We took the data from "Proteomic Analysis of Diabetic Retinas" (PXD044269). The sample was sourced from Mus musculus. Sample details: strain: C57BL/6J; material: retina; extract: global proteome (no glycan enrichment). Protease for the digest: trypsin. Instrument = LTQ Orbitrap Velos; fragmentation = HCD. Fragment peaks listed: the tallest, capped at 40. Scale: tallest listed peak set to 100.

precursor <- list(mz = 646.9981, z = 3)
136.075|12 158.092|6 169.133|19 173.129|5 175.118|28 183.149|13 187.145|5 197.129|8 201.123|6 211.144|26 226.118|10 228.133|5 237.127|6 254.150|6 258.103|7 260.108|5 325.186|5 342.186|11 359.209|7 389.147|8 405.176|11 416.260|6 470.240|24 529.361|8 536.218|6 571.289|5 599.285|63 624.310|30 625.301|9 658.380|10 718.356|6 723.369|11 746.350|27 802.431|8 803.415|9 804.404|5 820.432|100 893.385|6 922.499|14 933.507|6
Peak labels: y1 +R at 175.118, y6 at 624.310, y7 +V at 723.369, y8 +P at 820.432, y9 +L at 933.507, b2 +[Delta:H(2)C(2)]-LA at 211.144, b3 +M at 342.186, b4 +Q at 470.240, b5 +E at 599.285, b6 +F at 746.350, b7 +M[Oxidation] at 893.385, y1-NH3 at 158.092, y8-H2O at 802.431, y8-NH3 at 803.415, a2 at 183.149, a5 at 571.289, a6 at 718.356, int. PV-CO at 169.133, int. PV at 197.129, int. VGA at 228.133, int. PVG at 254.150, int. MQ at 260.108, int. PVGA at 325.186, int. MQE at 389.147, int. QEF at 405.176, int. MQEF at 536.218
Candidate peptides: {"[Delta:H(2)C(2)]-LAMQEFM[Oxidation]ILPVGASSFR": 0.90}
Modifications: an acetaldehyde adduct on the N-terminus and oxidation on M7; Calculated monoisotopic mass: 1937.9743 Da; Precursor error: -1.0 ppm; Bond coverage: 11 of 16; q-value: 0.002; Neutral mass: 1937.972 Da